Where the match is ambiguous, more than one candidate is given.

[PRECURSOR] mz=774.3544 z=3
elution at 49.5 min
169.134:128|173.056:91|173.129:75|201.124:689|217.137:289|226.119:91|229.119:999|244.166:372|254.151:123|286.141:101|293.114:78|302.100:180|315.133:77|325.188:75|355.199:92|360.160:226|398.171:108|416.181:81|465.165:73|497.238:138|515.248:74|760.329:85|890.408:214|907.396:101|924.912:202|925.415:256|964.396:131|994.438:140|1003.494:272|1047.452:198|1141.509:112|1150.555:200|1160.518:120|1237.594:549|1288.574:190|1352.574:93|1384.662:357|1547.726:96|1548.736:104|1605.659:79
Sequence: VEMIGDEYFSFLDNC(+57.02)KEPK, high
Chemical formula: C103H153N23O34S2; Cleavages seen: 10 of 18; Protein match: T-complex protein 1 subunit gamma (CCT3, P39077); Observed mass: 2320.041 Da; Residues the ladder does not order: V1-E2, G5-E7, D13-E17, P18-K19
Identified fragments:
GD internal	173.056
a(2)	201.124
b(2)	229.119
y(2)	244.166
IGD internal	286.141
EY internal	293.114
GDE internal	302.100
y(3)-H2O	355.199
b(3)	360.160
YFS internal	398.171
GDEY internal	465.165
y(7)	890.408
y(15)²⁺	924.912
y(15)²⁺ M+1	925.415
y(8)	1003.494
y(9)	1150.555
y(10)	1237.594
y(11)	1384.662
y(12)	1547.726
y(12) M+1	1548.736

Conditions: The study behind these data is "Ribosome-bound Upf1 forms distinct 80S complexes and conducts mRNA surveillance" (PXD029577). Taxonomy: Saccharomyces cerevisiae. Sample details: method: Orbitrap Fusion Lumos, C-terminal FLAG tag dataset. The protease used was trypsin.